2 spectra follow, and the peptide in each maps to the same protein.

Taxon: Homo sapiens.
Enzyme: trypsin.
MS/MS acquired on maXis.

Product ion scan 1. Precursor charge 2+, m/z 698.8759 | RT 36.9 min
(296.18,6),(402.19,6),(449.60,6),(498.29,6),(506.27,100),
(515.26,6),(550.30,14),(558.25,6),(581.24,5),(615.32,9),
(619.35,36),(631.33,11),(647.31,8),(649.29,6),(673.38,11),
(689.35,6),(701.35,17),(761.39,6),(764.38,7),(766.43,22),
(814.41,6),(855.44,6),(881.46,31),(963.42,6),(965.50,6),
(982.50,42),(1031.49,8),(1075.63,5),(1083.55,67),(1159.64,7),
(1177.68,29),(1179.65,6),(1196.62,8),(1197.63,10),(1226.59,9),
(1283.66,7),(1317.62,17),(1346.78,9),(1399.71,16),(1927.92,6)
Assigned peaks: y4 = 506.27, y5 = 619.35, y6 = 766.43, y7 = 881.46, y8 = 982.50, y9 = 1083.55, y10 = 1196.62, y11 = 1283.66, b6 = 631.33, b5-18 = 498.29, y10 iso1 = 1197.63
Peptide call: LSITTDFIPSFR, probability 0.99

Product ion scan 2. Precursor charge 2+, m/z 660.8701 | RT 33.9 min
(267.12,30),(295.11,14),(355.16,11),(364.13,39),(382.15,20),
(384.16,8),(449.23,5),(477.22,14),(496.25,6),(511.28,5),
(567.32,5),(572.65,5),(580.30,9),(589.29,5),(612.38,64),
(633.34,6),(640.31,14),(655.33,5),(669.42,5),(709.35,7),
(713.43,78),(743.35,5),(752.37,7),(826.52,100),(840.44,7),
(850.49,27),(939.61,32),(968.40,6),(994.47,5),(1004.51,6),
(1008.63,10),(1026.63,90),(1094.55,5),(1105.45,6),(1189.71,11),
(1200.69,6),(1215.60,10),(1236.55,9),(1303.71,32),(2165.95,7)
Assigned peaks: y5 = 612.38, y6 = 713.43, y7 = 826.52, y8 = 939.61, y9 = 1026.63, y10 = 1189.71, b2 = 295.11, b3 = 382.15, b6 = 709.35, y9-18 = 1008.63, b3-18 = 364.13, b4-18 = 477.22, a2 = 267.12
Peptide call: MYSIITPNILR, probability 0.99

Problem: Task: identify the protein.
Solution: Complement C3 (C3, P01024).